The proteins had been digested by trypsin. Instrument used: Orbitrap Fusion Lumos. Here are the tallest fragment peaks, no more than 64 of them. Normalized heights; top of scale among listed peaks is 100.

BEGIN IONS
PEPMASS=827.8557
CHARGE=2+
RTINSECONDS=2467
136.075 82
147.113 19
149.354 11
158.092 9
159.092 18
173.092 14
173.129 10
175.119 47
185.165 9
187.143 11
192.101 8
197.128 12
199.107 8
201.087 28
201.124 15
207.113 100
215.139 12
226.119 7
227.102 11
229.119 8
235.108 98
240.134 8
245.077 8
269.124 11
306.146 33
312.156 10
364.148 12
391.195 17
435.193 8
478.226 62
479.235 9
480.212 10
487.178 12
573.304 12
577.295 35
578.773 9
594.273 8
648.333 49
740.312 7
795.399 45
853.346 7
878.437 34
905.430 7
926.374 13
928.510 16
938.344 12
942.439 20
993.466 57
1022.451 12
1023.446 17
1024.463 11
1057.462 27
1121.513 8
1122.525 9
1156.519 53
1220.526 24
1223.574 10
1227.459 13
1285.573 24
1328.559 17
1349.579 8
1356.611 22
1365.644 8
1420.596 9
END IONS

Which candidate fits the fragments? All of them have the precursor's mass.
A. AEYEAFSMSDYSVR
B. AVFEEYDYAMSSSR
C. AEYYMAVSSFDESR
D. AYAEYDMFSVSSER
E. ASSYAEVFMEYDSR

The answer is AYAEYDMFSVSSER, option D.

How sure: firm, 99%
Marked peaks:
m/z 136.075: imm(Y)
m/z 158.092: y1-NH3
m/z 173.092: internal AE-CO
m/z 175.119: y1
m/z 201.087: internal AE
m/z 207.113: a2
m/z 235.108: b2
m/z 306.146: b3
m/z 364.148: internal YAE
m/z 391.195: y3
m/z 435.193: b4
m/z 478.226: y4
m/z 577.295: y5
m/z 942.439: y8
m/z 1057.462: y9
m/z 1220.526: y10
m/z 1349.579: y11
m/z 1420.596: y12